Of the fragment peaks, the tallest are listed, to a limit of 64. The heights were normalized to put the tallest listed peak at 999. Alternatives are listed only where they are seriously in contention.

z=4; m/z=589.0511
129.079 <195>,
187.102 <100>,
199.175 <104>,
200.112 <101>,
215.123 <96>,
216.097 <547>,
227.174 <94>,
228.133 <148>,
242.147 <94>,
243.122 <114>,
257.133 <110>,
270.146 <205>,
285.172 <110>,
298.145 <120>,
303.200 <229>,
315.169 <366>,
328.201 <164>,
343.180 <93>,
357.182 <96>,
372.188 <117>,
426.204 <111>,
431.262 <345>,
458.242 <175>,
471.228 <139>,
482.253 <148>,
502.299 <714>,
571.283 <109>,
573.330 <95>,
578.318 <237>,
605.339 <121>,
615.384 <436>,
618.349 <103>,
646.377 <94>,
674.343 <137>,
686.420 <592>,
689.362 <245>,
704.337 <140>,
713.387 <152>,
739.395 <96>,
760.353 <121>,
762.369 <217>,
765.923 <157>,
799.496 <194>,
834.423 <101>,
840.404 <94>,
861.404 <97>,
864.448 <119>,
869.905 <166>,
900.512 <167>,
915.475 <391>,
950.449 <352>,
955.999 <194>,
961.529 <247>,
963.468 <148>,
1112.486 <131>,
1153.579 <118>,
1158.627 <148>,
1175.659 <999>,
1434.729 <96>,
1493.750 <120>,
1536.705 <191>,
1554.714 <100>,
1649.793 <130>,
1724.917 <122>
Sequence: TNVQADGHSGRDQSTLAIAGAGVK (confidence 90%)
Mods: none
Mass error: -1.2 ppm
Intensity explained: 42%
Backbone bonds with an ion: 11 of 23
Ion assignments: y3 +GVK (303.200), y5 +GA (431.262), y6 +A (502.299), y7 +I (615.384), y8 +A (686.420), y9 +L (799.496), y16^2+ (765.923), y18 +GH (1724.917), y20^2+ +AD (955.999), b2 +TN (216.097), b3 +V (315.169), b15 (1554.714), b17^2+ +LA (869.905), y15-18^2+ (713.387), b3-17 (298.145), b4-17 (426.204), b15-18 (1536.705), b16-18 (1649.793), b17-17^2+ (861.404), internal-VQ (228.133)

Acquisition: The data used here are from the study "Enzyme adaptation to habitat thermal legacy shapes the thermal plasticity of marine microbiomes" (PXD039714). Conditions of this sample: organism: marine sediment microbial community; material: marine sediment proteome. The enzyme used for digestion was trypsin. The experiment used TripleTOF 5600 as its mass spectrometer.